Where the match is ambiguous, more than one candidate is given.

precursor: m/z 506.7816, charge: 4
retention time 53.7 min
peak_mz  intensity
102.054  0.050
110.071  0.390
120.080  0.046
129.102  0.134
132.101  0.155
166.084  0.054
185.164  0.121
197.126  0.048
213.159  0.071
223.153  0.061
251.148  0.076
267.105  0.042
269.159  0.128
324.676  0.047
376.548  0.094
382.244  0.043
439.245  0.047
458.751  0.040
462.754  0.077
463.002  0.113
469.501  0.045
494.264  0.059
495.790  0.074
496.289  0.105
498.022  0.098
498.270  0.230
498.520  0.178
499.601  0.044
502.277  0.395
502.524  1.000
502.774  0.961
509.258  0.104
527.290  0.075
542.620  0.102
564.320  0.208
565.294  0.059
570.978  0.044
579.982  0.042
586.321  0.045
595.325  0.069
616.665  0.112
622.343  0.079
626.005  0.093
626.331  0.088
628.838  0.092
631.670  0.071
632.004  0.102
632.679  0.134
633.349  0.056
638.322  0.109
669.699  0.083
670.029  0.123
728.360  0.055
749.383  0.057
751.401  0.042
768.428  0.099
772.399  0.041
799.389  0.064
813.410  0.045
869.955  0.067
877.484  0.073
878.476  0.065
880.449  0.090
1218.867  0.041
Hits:
- QLREQLEHIKTHELHL (confidence 0.99)
Mods: none
Chemical formula: C89H146N28O26
Monoisotopic mass: 2023.0963 Da
Precursor mass error: +0.5 ppm
Bonds covered: 11 of 15
Protein match: Tyrosine-protein kinase CSK (CSK, P41240)
Protein positions: 435-450
Taxon: Homo sapiens
Stretches of unproven order: L2-E4, Q5-L6, H12-E13
Ions assigned: y1 132.101, y2 269.159, y3 382.244, y5++ 324.676, y6 749.383, y7 877.484, y7++ 439.245, y8++ 495.790, y9++ 564.320, y9+++ 376.548, y10++ 628.838, y15+++ 632.679, b4 527.290, b6 768.428, b14++ 878.476, b15+++ 631.670, y2-H2O 251.148, b5-NH3 638.322, b6-NH3 751.401, b7-NH3 880.449, b8-NH3++ 509.258, b13-NH3++ 813.410, b14-NH3++ 869.955, parent-H2O++++ 502.277, parent-NH3++++ 502.524, imm. E 102.054, imm. H 110.071, parent-NH3++++ M+1 502.774, b15+++ M+1 632.004

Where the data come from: Species sampled: Homo sapiens. Fragment ions were generated by HCD.